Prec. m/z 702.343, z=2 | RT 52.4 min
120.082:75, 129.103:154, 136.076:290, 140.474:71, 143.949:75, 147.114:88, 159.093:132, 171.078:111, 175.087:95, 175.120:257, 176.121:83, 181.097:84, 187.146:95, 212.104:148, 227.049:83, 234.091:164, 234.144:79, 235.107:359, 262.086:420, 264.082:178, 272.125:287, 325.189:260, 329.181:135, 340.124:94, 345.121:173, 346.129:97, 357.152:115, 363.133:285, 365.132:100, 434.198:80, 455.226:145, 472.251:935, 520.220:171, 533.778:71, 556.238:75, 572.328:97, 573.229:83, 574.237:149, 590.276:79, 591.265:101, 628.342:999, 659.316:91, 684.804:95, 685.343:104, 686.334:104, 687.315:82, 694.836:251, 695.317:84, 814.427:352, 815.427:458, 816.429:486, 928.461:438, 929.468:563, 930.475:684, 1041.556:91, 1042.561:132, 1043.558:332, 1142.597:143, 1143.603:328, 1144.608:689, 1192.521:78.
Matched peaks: y1 +R at 175.120 | y4 +PAE at 472.251 | y6 +GV at 628.342 | y7 +W at 814.427 | y8 +N at 928.461 | y9 +L at 1041.556 | y10 +T at 1142.597 | b2 +TC(+57.02) at 262.086 | b3 +T at 363.133 | y4-NH3 at 455.226 | b3-H2O at 345.121 | b5-NH3 at 573.229 | a2 at 234.091 | int GVPA at 325.189 | int TLN at 329.181 | Imm-W at 159.093
Candidates:
#1 TC(+57.02)TLNWGVPAER (confidence 99%)
PTMs: carbamidomethylation on C2 | Formula: C60H94N18O19S | Intensity explained: 38% | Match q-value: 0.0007 | Source protein: DNA, SC009 (AO090009000144, Q2UUW6) | Species: Aspergillus oryzae | Measured neutral mass: 1402.671 Da | Order not shown by the fragments: T1-C2, G7-V8, P9-E11

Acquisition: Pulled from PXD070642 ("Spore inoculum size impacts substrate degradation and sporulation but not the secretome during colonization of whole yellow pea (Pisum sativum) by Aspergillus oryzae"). The study covers Lathyrus oleraceus and Aspergillus oryzae RIB40. Sample conditions: material: aqueous extract of colonized pea; time: 7 days; medium: whole yellow pea (solid-state fermentation). Cleaved with trypsin. Note that the instrument was Orbitrap Exploris 480.